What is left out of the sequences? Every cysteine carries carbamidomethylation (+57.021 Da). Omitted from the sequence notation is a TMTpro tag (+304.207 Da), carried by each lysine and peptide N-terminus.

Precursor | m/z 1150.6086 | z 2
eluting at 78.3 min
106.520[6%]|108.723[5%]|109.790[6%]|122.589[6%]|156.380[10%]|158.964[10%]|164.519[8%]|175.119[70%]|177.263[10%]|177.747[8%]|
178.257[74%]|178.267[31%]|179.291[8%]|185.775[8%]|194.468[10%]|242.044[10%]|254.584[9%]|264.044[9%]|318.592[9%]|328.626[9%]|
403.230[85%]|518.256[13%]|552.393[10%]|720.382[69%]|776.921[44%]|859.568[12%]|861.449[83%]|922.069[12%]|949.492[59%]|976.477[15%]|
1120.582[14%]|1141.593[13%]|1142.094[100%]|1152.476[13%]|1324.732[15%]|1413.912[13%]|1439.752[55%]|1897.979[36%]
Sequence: HRLQNEIEDLMVDVER, probability 90%
Formula: C91[13C]7H163N27[15N]2O32S
Calculated monoisotopic mass: 2299.1915 Da
Error: +4.8 ppm
Intensity explained: 67%
Observed mass: 2299.203 Da
Order not fixed by the main ion series: H1-E8, M11-V12, V14-E15
Peak labels: prec-NH3^2+ = 1142.094, y3 = 403.230, y7 = 861.449, y1 = 175.119, b9^2+ = 720.382, b13^2+ = 949.492, b9 = 1439.752, b10^2+ = 776.921, b13 = 1897.979, y8 = 976.477, b8 = 1324.732, prec-H2O^2+ = 1141.593, y4 = 518.256

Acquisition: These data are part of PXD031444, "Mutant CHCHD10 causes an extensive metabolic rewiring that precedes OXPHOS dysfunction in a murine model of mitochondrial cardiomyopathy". organism=Mus musculus. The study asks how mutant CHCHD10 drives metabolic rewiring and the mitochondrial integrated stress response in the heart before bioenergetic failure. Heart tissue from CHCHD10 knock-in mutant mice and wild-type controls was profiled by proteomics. Recorded for this sample: material: heart. Enzymatic digestion was performed using trypsin. Fragmentation: HCD; instrument: Orbitrap Fusion Lumos.